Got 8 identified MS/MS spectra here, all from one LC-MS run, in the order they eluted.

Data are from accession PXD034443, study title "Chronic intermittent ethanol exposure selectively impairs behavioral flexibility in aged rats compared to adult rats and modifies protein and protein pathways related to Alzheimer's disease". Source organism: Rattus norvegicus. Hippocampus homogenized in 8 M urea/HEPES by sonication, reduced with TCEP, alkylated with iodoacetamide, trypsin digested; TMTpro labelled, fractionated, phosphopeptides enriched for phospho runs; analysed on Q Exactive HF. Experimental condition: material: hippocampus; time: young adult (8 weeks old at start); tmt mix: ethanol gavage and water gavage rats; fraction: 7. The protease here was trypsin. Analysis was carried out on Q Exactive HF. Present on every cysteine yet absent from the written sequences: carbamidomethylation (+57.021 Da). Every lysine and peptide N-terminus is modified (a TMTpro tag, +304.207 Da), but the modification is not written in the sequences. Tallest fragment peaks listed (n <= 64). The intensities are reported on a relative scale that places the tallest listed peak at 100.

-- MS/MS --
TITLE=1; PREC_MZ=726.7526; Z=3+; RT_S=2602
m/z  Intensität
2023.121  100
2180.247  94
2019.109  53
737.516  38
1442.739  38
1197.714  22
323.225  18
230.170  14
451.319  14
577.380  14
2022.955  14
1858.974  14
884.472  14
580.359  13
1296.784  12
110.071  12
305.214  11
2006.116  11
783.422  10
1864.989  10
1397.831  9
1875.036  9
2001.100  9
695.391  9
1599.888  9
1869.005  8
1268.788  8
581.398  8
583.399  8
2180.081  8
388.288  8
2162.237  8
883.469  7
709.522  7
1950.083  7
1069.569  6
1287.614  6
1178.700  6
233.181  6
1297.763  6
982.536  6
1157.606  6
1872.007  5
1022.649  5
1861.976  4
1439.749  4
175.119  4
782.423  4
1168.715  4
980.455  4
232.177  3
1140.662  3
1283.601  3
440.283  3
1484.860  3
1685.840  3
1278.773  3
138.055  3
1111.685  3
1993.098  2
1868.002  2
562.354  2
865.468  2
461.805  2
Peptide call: KPSTSSVTSDEK
Match confidence: 99%
Fragment assignments:
737.516,b1
451.319,y1
580.359,y2
305.214,whole tag
695.391,y3
883.469,y5
709.522,a1
1069.569,y7
1178.700,b6-H2O
982.536,y6
1022.649,b4
782.423,y4
562.354,y2-H2O

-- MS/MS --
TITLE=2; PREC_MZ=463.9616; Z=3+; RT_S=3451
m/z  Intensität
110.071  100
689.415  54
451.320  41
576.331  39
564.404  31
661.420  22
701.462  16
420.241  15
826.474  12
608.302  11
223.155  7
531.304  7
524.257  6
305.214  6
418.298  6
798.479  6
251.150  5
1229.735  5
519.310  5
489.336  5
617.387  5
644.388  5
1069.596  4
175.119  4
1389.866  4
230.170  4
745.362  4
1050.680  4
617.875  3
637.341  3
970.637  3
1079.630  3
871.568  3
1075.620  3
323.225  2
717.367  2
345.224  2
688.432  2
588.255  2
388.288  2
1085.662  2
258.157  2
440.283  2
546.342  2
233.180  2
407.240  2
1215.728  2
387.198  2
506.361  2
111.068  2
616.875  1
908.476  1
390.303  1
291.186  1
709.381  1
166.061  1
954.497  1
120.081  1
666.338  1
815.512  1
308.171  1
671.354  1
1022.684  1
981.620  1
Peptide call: DVGLHIK
Match confidence: 99%
Fragment assignments:
110.071,immonium H
689.415,b4
451.320,y1
576.331,b3
564.404,y2
661.420,a4
701.462,y3
420.241,b1
826.474,b5
223.155,LH-CO internal
305.214,whole tag
798.479,a5
251.150,LH internal
519.310,b2
1389.866,prec
970.637,y6
871.568,y5
407.240,VGLH internal
308.171,GLH internal
Probably mixed in: MGDHLWVAR (3+), giving y1 175.119, y3 345.224, y4 531.304, b3 608.302, y5 644.388, b4 745.362

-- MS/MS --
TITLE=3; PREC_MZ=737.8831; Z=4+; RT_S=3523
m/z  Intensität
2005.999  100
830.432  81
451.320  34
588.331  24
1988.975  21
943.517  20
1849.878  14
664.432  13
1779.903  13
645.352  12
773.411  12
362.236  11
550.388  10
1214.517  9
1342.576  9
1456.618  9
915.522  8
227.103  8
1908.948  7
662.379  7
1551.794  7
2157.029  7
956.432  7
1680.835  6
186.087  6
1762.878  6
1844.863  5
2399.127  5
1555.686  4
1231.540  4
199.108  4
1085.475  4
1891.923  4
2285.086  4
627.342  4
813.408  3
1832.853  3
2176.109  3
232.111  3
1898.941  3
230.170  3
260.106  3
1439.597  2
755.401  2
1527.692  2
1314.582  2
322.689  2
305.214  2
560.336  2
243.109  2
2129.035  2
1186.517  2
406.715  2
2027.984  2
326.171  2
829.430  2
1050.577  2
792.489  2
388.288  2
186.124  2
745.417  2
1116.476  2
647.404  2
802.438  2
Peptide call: GPEGQGLPEVETREDEEQNVK
Match confidence: 99%
Fragment assignments:
2005.999,y14
830.432,b6
451.320,y1
588.331,b3
1988.975,y14-NH3
943.517,b7
664.432,y3
1779.903,y12
645.352,b4
773.411,b5
362.236,b1
550.388,y2
915.522,a7
227.103,PE internal
1908.948,y13
1551.794,y10
2157.029,b17
1680.835,y11
186.087,GQ internal
1762.878,y12-NH3
2399.127,b19
199.108,PE-CO internal
1891.923,y13-NH3
2285.086,b18
627.342,b4-H2O
813.408,b6-NH3
2176.109,y16
1898.941,b15
755.401,b5-H2O
305.214,whole tag
560.336,a3
243.109,QN internal
2129.035,a17
2027.984,b16
326.171,PEV internal
1050.577,y6
792.489,y4
745.417,a5
647.404,y3-NH3
802.438,a6

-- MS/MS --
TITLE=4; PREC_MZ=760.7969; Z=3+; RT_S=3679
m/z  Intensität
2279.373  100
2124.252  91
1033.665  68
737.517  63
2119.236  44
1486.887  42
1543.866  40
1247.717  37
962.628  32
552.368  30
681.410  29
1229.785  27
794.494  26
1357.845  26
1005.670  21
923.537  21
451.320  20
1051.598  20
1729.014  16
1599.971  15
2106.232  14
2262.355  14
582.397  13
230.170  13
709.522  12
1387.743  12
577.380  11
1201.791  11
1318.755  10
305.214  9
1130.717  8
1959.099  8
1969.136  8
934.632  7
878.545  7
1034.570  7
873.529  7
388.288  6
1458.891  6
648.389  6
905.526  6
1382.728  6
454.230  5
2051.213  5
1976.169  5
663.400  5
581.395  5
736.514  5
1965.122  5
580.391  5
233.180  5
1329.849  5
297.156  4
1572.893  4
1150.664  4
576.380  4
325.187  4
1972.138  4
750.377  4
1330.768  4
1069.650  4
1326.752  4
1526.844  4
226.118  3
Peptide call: KPQAPVQELETK
Match confidence: 99%
Fragment assignments:
1033.665,b4
737.517,b1
1486.887,b8
1543.866,y11
1247.717,y8
962.628,b3
552.368,y2
681.410,y3
1229.785,b6
794.494,y4
1357.845,b7
1005.670,a4
923.537,y5
451.320,y1
1051.598,y6
1729.014,b10
1599.971,b9
709.522,a1
1201.791,a6
1318.755,y9
305.214,whole tag
1130.717,b5
934.632,a3
1034.570,y6-NH3
1458.891,a8
905.526,y5-H2O
454.230,PVQE internal
663.400,y3-H2O
1329.849,a7
297.156,PQA internal
1150.664,y7
325.187,PVQ internal
1526.844,y11-NH3
226.118,PQ internal

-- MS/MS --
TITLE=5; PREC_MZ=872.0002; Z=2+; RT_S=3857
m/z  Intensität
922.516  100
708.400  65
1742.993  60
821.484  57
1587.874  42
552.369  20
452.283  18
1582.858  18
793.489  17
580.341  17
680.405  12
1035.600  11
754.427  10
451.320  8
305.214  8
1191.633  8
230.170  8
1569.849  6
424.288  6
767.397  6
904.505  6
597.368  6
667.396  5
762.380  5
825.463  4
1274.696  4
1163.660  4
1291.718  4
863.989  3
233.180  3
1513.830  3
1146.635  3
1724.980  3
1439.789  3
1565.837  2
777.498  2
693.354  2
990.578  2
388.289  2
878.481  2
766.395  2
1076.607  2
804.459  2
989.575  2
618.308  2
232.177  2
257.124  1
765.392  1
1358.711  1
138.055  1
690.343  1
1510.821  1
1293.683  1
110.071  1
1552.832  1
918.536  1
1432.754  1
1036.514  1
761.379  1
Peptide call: FQQIPASDTK
Match confidence: 99%
Fragment assignments:
922.516,y6
708.400,b3
1742.993,prec
821.484,b4
552.369,y2
452.283,b1
793.489,a4
580.341,b2
680.405,a3
1035.600,y7
754.427,y4
451.320,y1
305.214,whole tag
1191.633,b8
424.288,a1
904.505,y6-H2O
667.396,y3
825.463,y5
1274.696,y9-NH3
1163.660,y8
1291.718,y9
1146.635,y8-NH3
1076.607,b7
804.459,b4-NH3
989.575,b6
257.124,QQ internal
918.536,b5

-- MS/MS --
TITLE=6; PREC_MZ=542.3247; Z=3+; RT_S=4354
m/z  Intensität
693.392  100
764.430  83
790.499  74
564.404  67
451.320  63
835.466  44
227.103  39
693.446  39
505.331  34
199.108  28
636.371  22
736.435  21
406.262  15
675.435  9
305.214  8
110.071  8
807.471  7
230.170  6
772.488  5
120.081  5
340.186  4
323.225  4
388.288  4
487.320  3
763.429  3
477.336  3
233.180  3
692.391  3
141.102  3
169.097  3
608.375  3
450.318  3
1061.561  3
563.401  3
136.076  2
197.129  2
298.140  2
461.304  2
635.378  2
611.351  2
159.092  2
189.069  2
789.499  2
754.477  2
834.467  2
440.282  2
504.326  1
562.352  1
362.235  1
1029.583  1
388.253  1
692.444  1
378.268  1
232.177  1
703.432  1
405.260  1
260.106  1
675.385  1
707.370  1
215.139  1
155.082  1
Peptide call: TVMGAAPELK
Match confidence: 99%
Fragment assignments:
693.392,b4
764.430,b5
790.499,y4
564.404,y2
451.320,y1
835.466,b6
227.103,PE internal
693.446,y3
505.331,b2
199.108,PE-CO internal
636.371,b3
736.435,a5
406.262,b1
675.435,y3-H2O
305.214,whole tag
807.471,a6
772.488,y4-H2O
340.186,PEL internal
487.320,b2-H2O
477.336,a2
141.102,AP-CO internal
169.097,AP internal
608.375,a3
1061.561,b8
298.140,APE internal
189.069,MG internal
378.268,a1
260.106,MGA internal
675.385,b4-H2O

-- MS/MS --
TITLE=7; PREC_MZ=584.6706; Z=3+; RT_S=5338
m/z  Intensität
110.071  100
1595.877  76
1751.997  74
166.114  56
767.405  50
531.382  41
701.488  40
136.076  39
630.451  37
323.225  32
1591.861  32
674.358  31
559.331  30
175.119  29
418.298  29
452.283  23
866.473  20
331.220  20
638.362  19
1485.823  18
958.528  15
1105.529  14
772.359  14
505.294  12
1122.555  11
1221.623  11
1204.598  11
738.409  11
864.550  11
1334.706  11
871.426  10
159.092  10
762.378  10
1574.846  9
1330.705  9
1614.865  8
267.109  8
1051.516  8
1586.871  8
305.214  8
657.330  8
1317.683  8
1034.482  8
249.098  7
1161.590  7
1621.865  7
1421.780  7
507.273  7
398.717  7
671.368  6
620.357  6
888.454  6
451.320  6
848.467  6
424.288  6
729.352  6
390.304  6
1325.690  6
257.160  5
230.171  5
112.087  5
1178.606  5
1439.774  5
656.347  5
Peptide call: LIVAYVDDLDRR
Match confidence: 99%
Fragment assignments:
1751.997,prec
166.114,y2++
531.382,b2
701.488,b4
136.076,immonium Y
630.451,b3
674.358,y5
559.331,y4
175.119,y1
418.298,b1
331.220,y2
1105.529,y9-NH3
772.359,y6-NH3
1122.555,y9
1221.623,y10
1204.598,y10-NH3
864.550,b5
1334.706,y11
871.426,y7-NH3
1051.516,y8
305.214,whole tag
657.330,y5-NH3
1317.683,y11-NH3
1034.482,y8-NH3
1421.780,b10
888.454,y7
390.304,a1
112.087,immonium R-NH3
656.347,y5-H2O

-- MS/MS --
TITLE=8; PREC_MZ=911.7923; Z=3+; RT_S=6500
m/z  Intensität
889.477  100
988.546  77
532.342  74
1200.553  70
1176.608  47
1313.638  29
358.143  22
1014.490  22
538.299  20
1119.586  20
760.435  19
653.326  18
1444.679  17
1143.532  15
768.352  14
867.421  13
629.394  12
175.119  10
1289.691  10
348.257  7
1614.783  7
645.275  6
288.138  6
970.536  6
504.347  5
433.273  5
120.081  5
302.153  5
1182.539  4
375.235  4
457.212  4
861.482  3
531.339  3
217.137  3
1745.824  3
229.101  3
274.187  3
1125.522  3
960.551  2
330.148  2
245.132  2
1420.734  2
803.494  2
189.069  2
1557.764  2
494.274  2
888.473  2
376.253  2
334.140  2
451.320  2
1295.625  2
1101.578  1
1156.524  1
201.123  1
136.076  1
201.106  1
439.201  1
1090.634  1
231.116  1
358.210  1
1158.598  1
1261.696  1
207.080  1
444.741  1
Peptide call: AGVPMEVMGLMLGEFVDDYTVR
Match confidence: 99%
Fragment assignments:
889.477,b6
988.546,b7
532.342,b3
1200.553,y10
1176.608,b9
1313.638,y11
358.143,PME internal
1014.490,y8
538.299,y4
1119.586,b8
760.435,b5
653.326,y5
1444.679,y12
1143.532,y9
768.352,y6
867.421,y7
629.394,b4
175.119,y1
1289.691,b10
348.257,a1
1614.783,y14
645.275,PMEVMG internal
288.138,VMG internal
970.536,b7-H2O
504.347,a3
433.273,b2
120.081,immonium F
302.153,MGL internal
1182.539,y10-H2O
375.235,y3
457.212,VPME internal
861.482,a6
217.137,LM-CO internal
1745.824,y15
229.101,PM internal
274.187,y2
1125.522,y9-H2O
960.551,a7
245.132,LM internal
1420.734,b11
189.069,MG internal
1557.764,y13
376.253,b1
334.140,GEF internal
1295.625,y11-H2O
1101.578,b8-H2O
201.123,TV internal
136.076,immonium Y
201.106,PM-CO internal
231.116,VM internal
358.210,y3-NH3
1158.598,b9-H2O
1261.696,a10